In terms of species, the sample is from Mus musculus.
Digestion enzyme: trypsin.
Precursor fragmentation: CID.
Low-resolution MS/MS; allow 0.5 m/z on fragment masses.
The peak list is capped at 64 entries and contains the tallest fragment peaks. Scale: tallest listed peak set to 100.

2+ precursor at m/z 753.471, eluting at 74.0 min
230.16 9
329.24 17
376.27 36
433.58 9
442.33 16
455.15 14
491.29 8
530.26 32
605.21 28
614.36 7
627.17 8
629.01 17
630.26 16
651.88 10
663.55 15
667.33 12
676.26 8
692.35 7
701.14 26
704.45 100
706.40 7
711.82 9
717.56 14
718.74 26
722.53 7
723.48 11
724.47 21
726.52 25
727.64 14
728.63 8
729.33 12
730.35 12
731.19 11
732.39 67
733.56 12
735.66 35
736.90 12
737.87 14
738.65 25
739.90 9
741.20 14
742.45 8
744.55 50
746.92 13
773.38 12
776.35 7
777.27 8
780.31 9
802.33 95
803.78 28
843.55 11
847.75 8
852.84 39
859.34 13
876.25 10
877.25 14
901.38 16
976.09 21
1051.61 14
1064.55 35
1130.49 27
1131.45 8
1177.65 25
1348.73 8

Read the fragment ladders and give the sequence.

From precursor m/z 753.471 and charge 2+, the neutral mass comes to 1504.927 Da.

y series, read from the C-terminus, beginning at water plus a proton (19.018):
y1 376.27: +357.25 = K(+229.16)
y2 491.29: +115.02 = D
y? 802.33: +311.04 = an unassigned stretch
y? 901.38: +99.05 = V
y? 1064.55: +163.17 = Y
y? 1177.65: +113.10 = L/I
Delta (MH+ - last y): 328.28 = V with the terminal +229.16

Start at 1.007 (a proton) and follow the b series from the N-terminus:
b1 329.24: +328.23 = V with the terminal +229.16
b2 442.33: +113.09 = L/I
b3 605.21: +162.88 = Y
b4 704.45: +99.24 = V
b? 1130.49: +426.04 = an unassigned stretch
From the final b ion to the full peptide (MH+, water subtracted): 357.43 = K(+229.16)

Result: (tmt)-VLYV{311.04}DK(tmt), incomplete where a mass is shown. Mass does not tell L from I, so L stands for either.

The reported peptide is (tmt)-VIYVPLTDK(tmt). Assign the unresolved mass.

311.04 = PLT (calculated 311.185)
The whole peptide comes to 1504.927 Da, against 1504.927 measured.

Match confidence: 0.99
Interpreted peaks:
329.24 → b1
376.27 → y1
442.33 → b2
491.29 → y2
605.21 → b3
704.45 → b4
744.55 → parent-H2O 2+
802.33 → y5
901.38 → y6
1064.55 → y7
1130.49 → b8
1131.45 → b8 isotope
1177.65 → y8